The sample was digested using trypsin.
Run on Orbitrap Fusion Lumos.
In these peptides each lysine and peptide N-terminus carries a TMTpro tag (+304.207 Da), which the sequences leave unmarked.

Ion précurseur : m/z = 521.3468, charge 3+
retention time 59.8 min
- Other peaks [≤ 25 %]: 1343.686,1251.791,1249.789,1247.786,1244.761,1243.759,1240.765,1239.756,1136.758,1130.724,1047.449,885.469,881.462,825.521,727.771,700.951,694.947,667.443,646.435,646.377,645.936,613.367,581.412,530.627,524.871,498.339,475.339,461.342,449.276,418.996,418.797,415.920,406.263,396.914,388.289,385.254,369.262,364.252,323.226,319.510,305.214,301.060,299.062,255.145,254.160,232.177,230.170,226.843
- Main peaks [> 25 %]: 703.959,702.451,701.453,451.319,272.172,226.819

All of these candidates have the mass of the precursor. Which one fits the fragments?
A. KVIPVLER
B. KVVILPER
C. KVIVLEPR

The answer is C, KVIVLEPR. b and y ions matched: 5 for A, 5 for B and 9 for C.

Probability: 95%
Identified fragments: 254.160 -> y2-H2O; 255.145 -> y2-NH3; 272.172 -> y2; 305.214 -> tag ion; 369.262 -> b1++; 418.797 -> b2++; 475.339 -> b3++; 524.871 -> b4++; 581.412 -> b5++; 613.367 -> y5; 645.936 -> b6++; 646.435 -> b6++ isotope; 825.521 -> y7